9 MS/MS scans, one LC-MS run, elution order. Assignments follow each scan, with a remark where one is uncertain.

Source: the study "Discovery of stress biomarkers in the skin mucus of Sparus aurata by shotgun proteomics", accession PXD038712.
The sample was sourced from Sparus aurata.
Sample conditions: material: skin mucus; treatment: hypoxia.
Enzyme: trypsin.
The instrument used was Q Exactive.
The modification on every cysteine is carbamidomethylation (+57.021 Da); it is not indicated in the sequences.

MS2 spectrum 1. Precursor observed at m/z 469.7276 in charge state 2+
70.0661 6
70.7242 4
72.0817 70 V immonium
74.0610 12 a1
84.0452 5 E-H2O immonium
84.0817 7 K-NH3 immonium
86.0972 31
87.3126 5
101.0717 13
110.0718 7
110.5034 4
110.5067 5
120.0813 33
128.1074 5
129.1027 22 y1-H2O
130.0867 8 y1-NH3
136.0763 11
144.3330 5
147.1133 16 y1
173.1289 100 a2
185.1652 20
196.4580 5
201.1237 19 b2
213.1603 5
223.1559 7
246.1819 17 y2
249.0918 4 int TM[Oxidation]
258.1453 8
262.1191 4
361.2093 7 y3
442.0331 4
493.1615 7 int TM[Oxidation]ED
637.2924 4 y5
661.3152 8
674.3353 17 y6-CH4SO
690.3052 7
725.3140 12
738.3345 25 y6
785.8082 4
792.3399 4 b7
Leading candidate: TVTM[Oxidation]EDVK, almost certain
Chemical formula: C38H67N9O16S | Precursor mass error: -2.1 ppm | Bond coverage: 5 of 7

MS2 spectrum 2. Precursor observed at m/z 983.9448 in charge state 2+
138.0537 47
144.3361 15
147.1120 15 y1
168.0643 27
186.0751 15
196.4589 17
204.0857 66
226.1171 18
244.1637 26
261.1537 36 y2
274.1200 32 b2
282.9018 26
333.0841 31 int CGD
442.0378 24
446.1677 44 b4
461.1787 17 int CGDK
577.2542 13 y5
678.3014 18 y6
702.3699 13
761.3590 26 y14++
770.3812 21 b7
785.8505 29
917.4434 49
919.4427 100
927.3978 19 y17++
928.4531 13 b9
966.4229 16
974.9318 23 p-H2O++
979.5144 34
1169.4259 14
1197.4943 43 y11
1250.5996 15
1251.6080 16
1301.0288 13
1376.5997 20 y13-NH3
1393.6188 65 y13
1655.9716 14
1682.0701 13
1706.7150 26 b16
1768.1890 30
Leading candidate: LCGDKPVGTMTETSNDNK, almost certain
Chemical formula: C78H131N23O32S2 | Precursor mass error: -1.1 ppm | Bond coverage: 10 of 17

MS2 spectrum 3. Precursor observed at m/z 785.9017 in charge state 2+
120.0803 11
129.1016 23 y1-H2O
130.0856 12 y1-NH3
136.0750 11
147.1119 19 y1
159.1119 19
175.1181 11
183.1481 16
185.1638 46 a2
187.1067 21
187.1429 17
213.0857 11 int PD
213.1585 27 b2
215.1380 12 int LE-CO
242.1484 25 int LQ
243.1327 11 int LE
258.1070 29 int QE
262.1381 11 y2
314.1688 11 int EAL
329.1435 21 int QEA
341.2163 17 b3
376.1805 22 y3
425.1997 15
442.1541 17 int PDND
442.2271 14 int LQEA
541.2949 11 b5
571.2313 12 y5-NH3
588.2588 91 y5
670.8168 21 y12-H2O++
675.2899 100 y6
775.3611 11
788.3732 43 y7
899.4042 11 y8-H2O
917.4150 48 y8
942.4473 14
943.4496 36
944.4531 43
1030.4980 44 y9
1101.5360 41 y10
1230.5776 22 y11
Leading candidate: VLQEALEISPDNDK, almost certain
Chemical formula: C67H111N17O26 | Precursor mass error: +0.1 ppm | Bond coverage: 11 of 13

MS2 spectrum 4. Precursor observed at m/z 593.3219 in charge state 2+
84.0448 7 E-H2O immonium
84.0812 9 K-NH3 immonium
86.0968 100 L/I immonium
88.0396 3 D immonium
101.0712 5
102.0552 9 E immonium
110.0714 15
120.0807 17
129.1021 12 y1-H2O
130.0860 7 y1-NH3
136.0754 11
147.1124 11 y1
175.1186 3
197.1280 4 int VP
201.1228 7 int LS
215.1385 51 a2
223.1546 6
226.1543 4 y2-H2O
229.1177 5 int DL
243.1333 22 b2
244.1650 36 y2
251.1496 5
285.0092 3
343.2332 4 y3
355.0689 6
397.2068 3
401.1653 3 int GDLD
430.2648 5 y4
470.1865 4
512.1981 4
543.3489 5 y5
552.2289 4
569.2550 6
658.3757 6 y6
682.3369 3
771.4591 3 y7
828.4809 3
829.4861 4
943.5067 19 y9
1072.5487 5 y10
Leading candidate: LEGDLDLSVPK, almost certain
Chemical formula: C52H88N12O19 | Precursor mass error: +0.3 ppm | Bond coverage: 9 of 10

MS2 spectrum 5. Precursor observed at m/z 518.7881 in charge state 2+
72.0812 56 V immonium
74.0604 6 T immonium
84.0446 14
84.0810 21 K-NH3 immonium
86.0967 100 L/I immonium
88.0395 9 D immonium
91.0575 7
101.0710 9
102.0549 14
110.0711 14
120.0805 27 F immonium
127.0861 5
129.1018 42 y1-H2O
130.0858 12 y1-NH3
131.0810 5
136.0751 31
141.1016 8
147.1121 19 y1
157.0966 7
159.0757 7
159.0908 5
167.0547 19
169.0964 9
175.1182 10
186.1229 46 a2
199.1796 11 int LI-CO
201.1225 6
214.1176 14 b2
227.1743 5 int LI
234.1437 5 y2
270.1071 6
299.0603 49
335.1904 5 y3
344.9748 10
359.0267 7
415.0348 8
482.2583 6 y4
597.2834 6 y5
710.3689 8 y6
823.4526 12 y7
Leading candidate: NVLIDFTSK, almost certain
Chemical formula: C47H77N11O15 | Precursor mass error: +1.5 ppm | Bond coverage: 7 of 8

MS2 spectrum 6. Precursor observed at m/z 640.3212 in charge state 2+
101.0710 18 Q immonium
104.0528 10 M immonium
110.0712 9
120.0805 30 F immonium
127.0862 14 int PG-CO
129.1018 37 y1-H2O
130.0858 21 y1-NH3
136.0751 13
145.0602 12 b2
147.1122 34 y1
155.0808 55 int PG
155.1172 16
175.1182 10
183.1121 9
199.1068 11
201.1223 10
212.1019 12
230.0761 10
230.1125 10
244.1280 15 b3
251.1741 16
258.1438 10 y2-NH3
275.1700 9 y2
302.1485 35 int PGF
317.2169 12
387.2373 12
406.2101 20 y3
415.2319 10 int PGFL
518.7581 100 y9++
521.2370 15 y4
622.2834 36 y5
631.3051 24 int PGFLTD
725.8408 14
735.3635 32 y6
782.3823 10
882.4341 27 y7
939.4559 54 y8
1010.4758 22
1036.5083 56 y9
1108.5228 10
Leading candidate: SGVPGFLTDMQK, almost certain
Chemical formula: C56H90N14O18S | Precursor mass error: +0.0 ppm | Bond coverage: 10 of 11

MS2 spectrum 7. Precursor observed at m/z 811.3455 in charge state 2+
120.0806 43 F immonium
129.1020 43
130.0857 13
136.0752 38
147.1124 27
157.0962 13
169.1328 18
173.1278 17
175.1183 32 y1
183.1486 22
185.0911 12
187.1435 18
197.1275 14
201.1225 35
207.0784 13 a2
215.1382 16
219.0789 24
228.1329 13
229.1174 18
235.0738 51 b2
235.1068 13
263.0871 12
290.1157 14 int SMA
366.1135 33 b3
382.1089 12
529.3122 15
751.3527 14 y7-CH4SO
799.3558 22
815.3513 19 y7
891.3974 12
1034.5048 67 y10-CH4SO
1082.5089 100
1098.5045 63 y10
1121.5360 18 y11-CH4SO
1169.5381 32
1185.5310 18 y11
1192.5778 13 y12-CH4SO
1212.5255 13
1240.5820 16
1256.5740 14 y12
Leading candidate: M[Oxidation]SMASPSVGSM[Oxidation]FMAR, less likely / M[Oxidation]SMASPSVGSMFM[Oxidation]AR, less likely / M[Oxidation]SM[Oxidation]ASPSVGSMFMAR, less likely / MSM[Oxidation]ASPSVGSM[Oxidation]FMAR, less likely

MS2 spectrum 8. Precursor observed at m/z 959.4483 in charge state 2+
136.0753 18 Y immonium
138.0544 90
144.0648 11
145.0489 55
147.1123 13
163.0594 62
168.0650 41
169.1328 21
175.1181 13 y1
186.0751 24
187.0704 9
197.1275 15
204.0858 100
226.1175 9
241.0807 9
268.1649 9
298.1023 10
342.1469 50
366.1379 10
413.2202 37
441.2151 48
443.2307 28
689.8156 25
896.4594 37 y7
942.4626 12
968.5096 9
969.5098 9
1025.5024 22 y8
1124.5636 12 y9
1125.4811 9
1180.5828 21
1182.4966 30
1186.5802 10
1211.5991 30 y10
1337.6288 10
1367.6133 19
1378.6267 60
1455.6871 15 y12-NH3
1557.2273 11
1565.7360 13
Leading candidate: MGQENFSVEPYFSNLR, highly likely
Chemical formula: C85H124N22O27S | Precursor mass error: +4.9 ppm | Bond coverage: 5 of 15

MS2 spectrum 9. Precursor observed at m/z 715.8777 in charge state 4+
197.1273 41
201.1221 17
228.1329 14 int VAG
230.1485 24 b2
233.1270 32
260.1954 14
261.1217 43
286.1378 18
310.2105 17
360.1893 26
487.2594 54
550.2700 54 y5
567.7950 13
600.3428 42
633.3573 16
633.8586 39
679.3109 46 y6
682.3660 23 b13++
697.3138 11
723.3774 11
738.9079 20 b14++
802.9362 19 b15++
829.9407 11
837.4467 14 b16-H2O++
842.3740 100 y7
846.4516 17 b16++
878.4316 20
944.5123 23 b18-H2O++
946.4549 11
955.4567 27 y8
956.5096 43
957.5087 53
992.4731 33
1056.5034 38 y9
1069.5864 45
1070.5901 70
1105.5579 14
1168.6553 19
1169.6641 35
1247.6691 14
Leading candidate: TKPVAGNLRPEEALQSLTIYEGNFGR, highly likely
Chemical formula: C126H202N36O40 | Precursor mass error: -2.2 ppm | Bond coverage: 10 of 25